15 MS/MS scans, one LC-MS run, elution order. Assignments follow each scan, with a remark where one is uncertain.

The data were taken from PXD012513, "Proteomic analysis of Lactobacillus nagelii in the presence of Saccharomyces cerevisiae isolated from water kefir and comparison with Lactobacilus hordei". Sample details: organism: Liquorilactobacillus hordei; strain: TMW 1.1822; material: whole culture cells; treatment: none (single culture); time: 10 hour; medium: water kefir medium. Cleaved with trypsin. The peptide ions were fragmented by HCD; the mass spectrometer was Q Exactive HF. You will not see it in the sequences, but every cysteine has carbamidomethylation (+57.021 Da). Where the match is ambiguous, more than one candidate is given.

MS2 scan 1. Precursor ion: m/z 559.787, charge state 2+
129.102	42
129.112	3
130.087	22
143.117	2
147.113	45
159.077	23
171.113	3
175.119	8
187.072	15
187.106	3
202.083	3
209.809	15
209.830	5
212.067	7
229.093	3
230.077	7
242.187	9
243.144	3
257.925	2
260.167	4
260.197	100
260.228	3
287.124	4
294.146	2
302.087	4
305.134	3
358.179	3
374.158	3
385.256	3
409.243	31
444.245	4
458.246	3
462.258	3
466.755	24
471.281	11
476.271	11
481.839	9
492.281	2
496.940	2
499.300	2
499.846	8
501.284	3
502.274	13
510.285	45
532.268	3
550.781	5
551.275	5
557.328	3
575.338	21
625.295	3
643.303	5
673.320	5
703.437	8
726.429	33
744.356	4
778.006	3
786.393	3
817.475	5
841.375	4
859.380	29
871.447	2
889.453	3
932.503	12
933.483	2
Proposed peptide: DAN(deam)NKVTDIK
Confidence in the match: 99%
From protein: Phosphate-binding protein (BSQ49_08580, A0A3Q8CYY4) | Taxon: Liquorilactobacillus hordei
Peak annotations:
- 147.113: y1
- 260.197: y2
- 476.271: y4
- 575.338: y5
- 703.437: y6
- 817.475: y7
- 409.243: y7^2
- 932.503: y8
- 466.755: y8^2
- 502.274: y9^2
- 187.072: b2
- 643.303: b6
- 744.356: b7
- 859.380: b8
- 129.102: y1-H2O
- 130.087: y1-NH3
- 242.187: y2-H2O
- 557.328: y5-H2O
- 458.246: y8-NH3^2
- 625.295: b6-H2O
- 841.375: b8-H2O
- 159.077: a2
- 550.781: p-H2O^2
- 551.275: p-NH3^2
- 202.083: int N(deam)N-CO
- 230.077: int N(deam)N
- 243.144: int NK
- 444.245: int KVTD

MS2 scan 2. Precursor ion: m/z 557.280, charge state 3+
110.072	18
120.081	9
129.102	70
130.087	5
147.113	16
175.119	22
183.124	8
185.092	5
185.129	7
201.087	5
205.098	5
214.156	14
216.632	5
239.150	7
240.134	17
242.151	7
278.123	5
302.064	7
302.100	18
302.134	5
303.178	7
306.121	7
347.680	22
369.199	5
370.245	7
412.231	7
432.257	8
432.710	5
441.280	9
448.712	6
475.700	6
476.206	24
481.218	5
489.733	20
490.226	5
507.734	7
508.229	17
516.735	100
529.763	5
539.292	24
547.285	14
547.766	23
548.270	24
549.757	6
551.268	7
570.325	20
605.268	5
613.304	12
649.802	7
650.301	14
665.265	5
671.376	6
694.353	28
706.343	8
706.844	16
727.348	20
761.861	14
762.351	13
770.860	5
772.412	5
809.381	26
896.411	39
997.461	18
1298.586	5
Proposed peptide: KQIAETTSDFDREK as its M+2 isotope
Confidence in the match: 99%
Peak annotations:
- 147.113: y1
- 432.257: y3
- 216.632: y3^2
- 547.285: y4
- 694.353: y5
- 347.680: y5^2
- 809.381: y6
- 896.411: y7
- 448.712: y7^2
- 997.461: y8
- 549.757: y9^2
- 1298.586: y11
- 649.802: y11^2
- 706.343: y12^2
- 370.245: b3
- 441.280: b4
- 570.325: b5
- 671.376: b6
- 772.412: b7
- 129.102: y1-H2O
- 130.087: y1-NH3
- 490.226: y8-H2O^2
- 605.268: y10-H2O^2
- 761.861: y13-NH3^2
- 239.150: b2-H2O
- 240.134: b2-NH3
- 302.134: int AET
- 120.081: immonium F
- 650.301: y11^2 isotope
- 706.844: y12^2 isotope

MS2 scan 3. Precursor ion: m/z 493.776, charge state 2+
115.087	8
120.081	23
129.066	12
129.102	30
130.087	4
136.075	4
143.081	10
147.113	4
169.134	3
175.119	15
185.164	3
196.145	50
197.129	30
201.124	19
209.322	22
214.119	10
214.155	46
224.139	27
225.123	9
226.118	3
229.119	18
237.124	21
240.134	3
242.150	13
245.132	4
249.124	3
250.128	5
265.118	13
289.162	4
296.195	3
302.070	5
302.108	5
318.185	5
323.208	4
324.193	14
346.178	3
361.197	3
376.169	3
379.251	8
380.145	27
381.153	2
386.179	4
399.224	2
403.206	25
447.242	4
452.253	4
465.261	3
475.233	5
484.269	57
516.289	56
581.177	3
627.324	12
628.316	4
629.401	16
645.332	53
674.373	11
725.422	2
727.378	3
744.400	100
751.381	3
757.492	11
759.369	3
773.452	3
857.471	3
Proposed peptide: QIVELNNR as its M+1 isotope
Confidence in the match: 99%
From protein: Endonuclease MutS2 (mutS2, A0A3S6QP20) | Taxon: Liquorilactobacillus hordei
Peak annotations:
- 175.119: y1
- 289.162: y2
- 403.206: y3
- 516.289: y4
- 645.332: y5
- 744.400: y6
- 242.150: b2
- 386.179: y3-NH3
- 627.324: y5-H2O
- 727.378: y6-NH3
- 224.139: b2-H2O
- 225.123: b2-NH3
- 323.208: b3-H2O
- 324.193: b3-NH3
- 452.253: b4-H2O
- 214.155: a2
- 484.269: p-H2O^2
- 201.124: int VE-CO
- 229.119: int VE

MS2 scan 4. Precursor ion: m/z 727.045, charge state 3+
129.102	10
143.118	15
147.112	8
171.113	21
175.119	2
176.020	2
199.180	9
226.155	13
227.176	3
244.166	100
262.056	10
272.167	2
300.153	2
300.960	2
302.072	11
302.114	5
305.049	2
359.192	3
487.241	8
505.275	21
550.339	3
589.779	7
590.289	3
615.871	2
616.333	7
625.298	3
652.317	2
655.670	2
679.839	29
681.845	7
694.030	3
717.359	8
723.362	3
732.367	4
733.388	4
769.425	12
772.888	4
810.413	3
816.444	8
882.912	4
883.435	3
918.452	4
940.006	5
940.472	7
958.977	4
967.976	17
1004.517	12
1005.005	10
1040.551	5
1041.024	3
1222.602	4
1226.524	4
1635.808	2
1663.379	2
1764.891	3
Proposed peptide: VAEGDQIHRGDALTVGSIDPK as its M+1 isotope
Confidence in the match: 99%
From protein: DNA-directed RNA polymerase subunit beta' (rpoC, A0A3Q8CS41) | Taxon: Liquorilactobacillus hordei
Peak annotations:
- 147.112: y1
- 244.166: y2
- 359.192: y3
- 616.333: y6
- 816.444: y8
- 733.388: y14^2
- 1004.517: y19^2
- 171.113: b2
- 300.153: b3
- 589.779: b11^2
- 625.298: b12^2
- 681.845: b13^2
- 732.367: b14^2
- 810.413: b16^2
- 967.976: b19^2
- 129.102: y1-H2O
- 226.155: y2-H2O
- 723.362: b14-H2O^2
- 772.888: b15-H2O^2
- 958.977: b19-H2O^2
- 143.118: a2

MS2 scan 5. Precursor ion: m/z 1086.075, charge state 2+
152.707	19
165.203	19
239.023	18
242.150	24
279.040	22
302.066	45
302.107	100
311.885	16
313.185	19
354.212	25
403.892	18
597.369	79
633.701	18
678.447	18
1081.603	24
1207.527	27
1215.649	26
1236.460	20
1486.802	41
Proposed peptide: VAAAQGSVYEINEIQPAGKPK as its M+1 isotope
Confidence in the match: 85%
Not ruled out: VAAAQ(deam)GSVYEINEIQPAGKPK, probability 5%
From protein: Methionyl-tRNA formyltransferase (fmt, A0A3Q8CXT0) | Taxon: Liquorilactobacillus hordei
Peak annotations (top candidate):
- 597.369: y6
- 1081.603: y10
- 1486.802: y13
- 242.150: b3
- 313.185: b4
- 354.212: int PAGK

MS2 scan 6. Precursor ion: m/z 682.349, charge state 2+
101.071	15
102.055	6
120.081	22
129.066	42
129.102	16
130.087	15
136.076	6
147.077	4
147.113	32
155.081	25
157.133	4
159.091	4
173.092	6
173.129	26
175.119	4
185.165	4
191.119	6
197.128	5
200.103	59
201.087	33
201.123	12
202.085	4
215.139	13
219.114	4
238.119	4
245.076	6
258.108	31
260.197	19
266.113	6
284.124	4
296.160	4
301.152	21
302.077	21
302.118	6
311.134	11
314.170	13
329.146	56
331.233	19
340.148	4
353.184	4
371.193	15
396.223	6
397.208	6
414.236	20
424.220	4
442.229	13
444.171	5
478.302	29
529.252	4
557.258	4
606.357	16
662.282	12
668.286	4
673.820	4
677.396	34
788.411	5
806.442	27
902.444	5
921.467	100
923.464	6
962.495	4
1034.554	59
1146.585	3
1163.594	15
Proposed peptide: AGAELDEAQFAIK as its M+1 isotope
Confidence in the match: 99%
From protein: Ribosomal RNA small subunit methyltransferase G (rsmG, A0A3S6QWR7) | Taxon: Liquorilactobacillus hordei
Peak annotations:
- 147.113: y1
- 260.197: y2
- 331.233: y3
- 478.302: y4
- 606.357: y5
- 677.396: y6
- 806.442: y7
- 921.467: y8
- 1034.554: y9
- 1163.594: y10
- 129.066: b2
- 200.103: b3
- 329.146: b4
- 442.229: b5
- 557.258: b6
- 129.102: y1-H2O
- 130.087: y1-NH3
- 311.134: b4-H2O
- 424.220: b5-H2O
- 668.286: b7-H2O
- 101.071: a2
- 301.152: a4
- 414.236: a5
- 173.092: int AE-CO
- 191.119: int FA-CO
- 201.087: int AE
- 219.114: int FA
- 245.076: int DE
- 258.108: int GAE
- 296.160: int AEL-H2O
- 314.170: int AEL
- 371.193: int GAEL
- 444.171: int DEAQ
- 102.055: immonium E
- 120.081: immonium F

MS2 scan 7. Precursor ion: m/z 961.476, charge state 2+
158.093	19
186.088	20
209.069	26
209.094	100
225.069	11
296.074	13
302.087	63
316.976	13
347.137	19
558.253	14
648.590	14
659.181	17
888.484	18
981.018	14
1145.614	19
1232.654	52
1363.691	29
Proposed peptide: NAGSDIMSGTVNGDAALTVK as its M+1 isotope
Confidence in the match: 90%
From protein: Cd(2+)-exporting ATPase (BSQ50_11965, A0A3Q8CE83) | Taxon: Liquorilactobacillus nagelii
Peak annotations:
- 888.484: y9
- 1145.614: y12
- 1232.654: y13
- 1363.691: y14
- 186.088: b2
- 558.253: b6
- 158.093: a2

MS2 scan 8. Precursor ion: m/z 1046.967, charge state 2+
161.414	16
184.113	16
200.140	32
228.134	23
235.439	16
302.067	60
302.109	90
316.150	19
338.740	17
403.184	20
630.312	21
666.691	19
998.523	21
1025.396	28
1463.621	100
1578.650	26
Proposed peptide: QVSTVDPNNLFDEEN(deam)GGEK
Confidence in the match: 45%
Peak annotations:
- 1025.396: y9
- 1463.621: y13
- 1578.650: y14
- 228.134: b2
- 630.312: b6
- 316.150: y3-NH3
- 200.140: a2
- 403.184: int STVD

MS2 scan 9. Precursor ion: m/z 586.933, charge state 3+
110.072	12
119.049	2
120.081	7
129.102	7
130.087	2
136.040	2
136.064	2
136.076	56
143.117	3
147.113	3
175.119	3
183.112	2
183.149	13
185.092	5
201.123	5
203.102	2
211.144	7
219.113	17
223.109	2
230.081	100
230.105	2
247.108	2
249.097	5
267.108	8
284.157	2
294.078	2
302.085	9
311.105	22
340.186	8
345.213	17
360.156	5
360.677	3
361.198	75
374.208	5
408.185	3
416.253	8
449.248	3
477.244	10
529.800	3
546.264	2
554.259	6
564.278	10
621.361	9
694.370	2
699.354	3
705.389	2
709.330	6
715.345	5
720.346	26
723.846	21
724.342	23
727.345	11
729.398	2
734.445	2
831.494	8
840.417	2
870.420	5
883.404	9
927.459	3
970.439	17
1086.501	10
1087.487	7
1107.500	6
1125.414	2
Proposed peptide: YM(ox)PLEHSYPFDWR as its M+2 isotope
Confidence in the match: 80%
Not ruled out: YM(ox)PIEHSYPFDWR as its M+2 isotope, probability 15%
Peak annotations (top candidate):
- 175.119: y1
- 361.198: y2
- 720.346: y5
- 360.677: y5^2
- 883.404: y6
- 970.439: y7
- 1107.500: y8
- 554.259: y8^2
- 723.846: y11^2
- 311.105: b2
- 230.105: y3-NH3^2
- 247.108: b2-CH4SO
- 183.149: int PL-CO
- 211.144: int PL
- 249.097: int EH-H2O
- 267.108: int EH
- 340.186: int PLE
- 360.156: int PFD
- 477.244: int PLEH
- 564.278: int PLEHS
- 727.345: int PLEHSY
- 110.072: immonium H
- 120.081: immonium F
- 136.076: immonium Y
- 724.342: y11^2 isotope

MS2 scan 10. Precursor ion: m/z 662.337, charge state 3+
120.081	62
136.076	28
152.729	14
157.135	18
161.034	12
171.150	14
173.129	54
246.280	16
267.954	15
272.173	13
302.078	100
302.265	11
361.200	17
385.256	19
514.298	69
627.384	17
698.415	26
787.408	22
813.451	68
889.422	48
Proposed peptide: IPNVHYCSSLDAIELPR as its M+1 isotope
Confidence in the match: 90%
From protein: Ribosomal RNA small subunit methyltransferase E (BSQ49_06615, A0A3Q8C9K1) | Taxon: Liquorilactobacillus hordei
Peak annotations:
- 272.173: y2
- 385.256: y3
- 514.298: y4
- 627.384: y5
- 698.415: y6
- 813.451: y7
- 136.076: immonium Y

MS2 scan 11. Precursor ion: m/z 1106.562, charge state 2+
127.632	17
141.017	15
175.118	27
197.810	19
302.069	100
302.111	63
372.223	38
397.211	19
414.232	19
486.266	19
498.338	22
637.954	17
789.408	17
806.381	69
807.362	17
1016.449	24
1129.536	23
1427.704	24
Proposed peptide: QALTQLQGQLINDDWNPQK as its M+2 isotope
Confidence in the match: 75%
Not ruled out: QALTQLQ(deam)GQLINDDWNPQK as its M+1 isotope, probability 5%; QALTQ(deam)LQGQLINDDWNPQK as its M+1 isotope, probability 5%
From protein: HTH lacI-type domain-containing protein (BSQ49_05785, A0A3Q8CK92) | Taxon: Liquorilactobacillus hordei
Peak annotations (top candidate):
- 372.223: y3
- 486.266: y4
- 1016.449: y8
- 1129.536: y9
- 1427.704: y12
- 414.232: b4
- 397.211: b4-NH3

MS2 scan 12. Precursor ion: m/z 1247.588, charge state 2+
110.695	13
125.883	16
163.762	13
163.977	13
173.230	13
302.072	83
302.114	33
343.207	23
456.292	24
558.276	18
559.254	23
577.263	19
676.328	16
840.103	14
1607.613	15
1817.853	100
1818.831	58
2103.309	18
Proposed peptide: NTVDFVPNFDDTDMEPTVLPAR as its M+1 isotope
Confidence in the match: 60%
Peak annotations:
- 343.207: y3
- 456.292: y4
- 577.263: b5
- 676.328: b6
- 559.254: b5-H2O

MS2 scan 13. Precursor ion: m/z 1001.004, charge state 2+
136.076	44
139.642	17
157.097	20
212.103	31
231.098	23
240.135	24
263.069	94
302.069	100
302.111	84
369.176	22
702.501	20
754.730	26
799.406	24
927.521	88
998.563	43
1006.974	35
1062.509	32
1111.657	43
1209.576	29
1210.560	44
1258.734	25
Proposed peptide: DM(ox)FQGFFLAPNVTANAIK as its M+1 isotope
Confidence in the match: 90%
From protein: Aluminum resistance protein (BSQ49_07695, A0A3Q8CMX5) | Taxon: Liquorilactobacillus hordei
Peak annotations:
- 927.521: y9
- 998.563: y10
- 1111.657: y11
- 1258.734: y12
- 263.069: b2

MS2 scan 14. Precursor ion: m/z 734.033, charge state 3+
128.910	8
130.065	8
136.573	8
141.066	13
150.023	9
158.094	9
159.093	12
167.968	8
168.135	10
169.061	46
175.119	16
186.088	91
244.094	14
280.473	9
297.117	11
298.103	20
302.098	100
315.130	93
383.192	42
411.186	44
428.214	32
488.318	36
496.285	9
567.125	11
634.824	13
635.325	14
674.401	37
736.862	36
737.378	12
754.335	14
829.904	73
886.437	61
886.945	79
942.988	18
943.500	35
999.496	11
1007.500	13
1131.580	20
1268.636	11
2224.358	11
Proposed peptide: ANELLADGFHDENVWSLLR as its M+1 isotope
Confidence in the match: 99%
From protein: GNAT family N-acetyltransferase (BSQ49_10030, A0A3S6QWC9) | Taxon: Liquorilactobacillus hordei
Peak annotations:
- 175.119: y1
- 488.318: y4
- 674.401: y5
- 1131.580: y9
- 1268.636: y10
- 634.824: y10^2
- 736.862: y12^2
- 829.904: y14^2
- 886.437: y15^2
- 942.988: y16^2
- 1007.500: y17^2
- 186.088: b2
- 315.130: b3
- 428.214: b4
- 169.061: b2-NH3
- 297.117: b3-H2O
- 298.103: b3-NH3
- 411.186: b4-NH3
- 754.335: b14-H2O^2
- 158.094: a2
- 244.094: int NE
- 159.093: immonium W
- 635.325: y10^2 isotope
- 886.945: y15^2 isotope

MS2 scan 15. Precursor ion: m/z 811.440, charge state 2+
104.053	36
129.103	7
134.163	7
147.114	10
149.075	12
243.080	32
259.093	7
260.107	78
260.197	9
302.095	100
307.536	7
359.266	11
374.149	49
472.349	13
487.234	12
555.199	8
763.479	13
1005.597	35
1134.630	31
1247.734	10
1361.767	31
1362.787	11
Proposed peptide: MQNLEELYQLVLK as its M+1 isotope
Confidence in the match: 99%
From protein: Phosphoribosyl-ATP pyrophosphatase (hisE, A0A3S6QR71) | Taxon: Liquorilactobacillus hordei
Peak annotations:
- 147.114: y1
- 260.197: y2
- 359.266: y3
- 472.349: y4
- 763.479: y6
- 1005.597: y8
- 1134.630: y9
- 1247.734: y10
- 1361.767: y11
- 260.107: b2
- 374.149: b3
- 487.234: b4
- 129.103: y1-H2O
- 243.080: b2-NH3
- 259.093: int EE
- 104.053: immonium M